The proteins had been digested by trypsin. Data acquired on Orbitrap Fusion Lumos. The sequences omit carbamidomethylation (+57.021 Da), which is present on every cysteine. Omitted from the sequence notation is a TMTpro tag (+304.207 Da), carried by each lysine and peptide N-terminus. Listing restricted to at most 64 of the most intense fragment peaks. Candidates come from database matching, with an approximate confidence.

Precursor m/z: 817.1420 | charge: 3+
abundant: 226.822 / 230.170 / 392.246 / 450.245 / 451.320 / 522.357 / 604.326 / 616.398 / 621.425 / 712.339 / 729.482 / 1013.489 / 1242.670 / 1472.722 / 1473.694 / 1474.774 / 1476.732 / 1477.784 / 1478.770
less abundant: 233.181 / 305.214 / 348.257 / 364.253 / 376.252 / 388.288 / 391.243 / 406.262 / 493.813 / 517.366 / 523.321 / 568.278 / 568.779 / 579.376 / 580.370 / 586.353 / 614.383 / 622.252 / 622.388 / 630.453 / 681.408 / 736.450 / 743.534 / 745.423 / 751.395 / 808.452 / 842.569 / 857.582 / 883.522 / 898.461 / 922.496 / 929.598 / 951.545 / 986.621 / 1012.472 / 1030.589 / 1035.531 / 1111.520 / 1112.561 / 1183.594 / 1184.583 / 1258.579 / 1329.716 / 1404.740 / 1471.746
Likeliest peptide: VILLNEQGEVVAAQTEK
Conf.: highly likely, 90%
Lower-ranked matches: none
Modified residues: only the fixed ones | Formula: C96[13C]14H187N23[15N]4O34 | Theoretical neutral mass: 2448.4085 Da | Mass error: -1.8 ppm | Backbone bonds with an ion: 9 of 16 | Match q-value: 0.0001 | Observed mass: 2448.404 Da | Order not shown by the fragments: V1-I2, Q7-V11, A12-Q14
Fragment assignments: 305.214 -> cleaved tag, 451.320 -> y1+, 517.366 -> b2+, 580.370 -> y2+, 630.453 -> b3+, 681.408 -> y3+, 743.534 -> b4+, 857.582 -> b5+, 951.545 -> y6+, 986.621 -> b6+
Another precursor seems to contribute: SPDFFDVAK, 2+, precursor 817.46. Ions: 522.357 -> y2+, 604.326 -> b3+, 621.425 -> y3+, 736.450 -> y4+, 751.395 -> b4+, 883.522 -> y5+, 898.461 -> b5+, 1013.489 -> b6+, 1030.589 -> y6+, 1112.561 -> b7+, 1183.594 -> b8+, 1242.670 -> y8+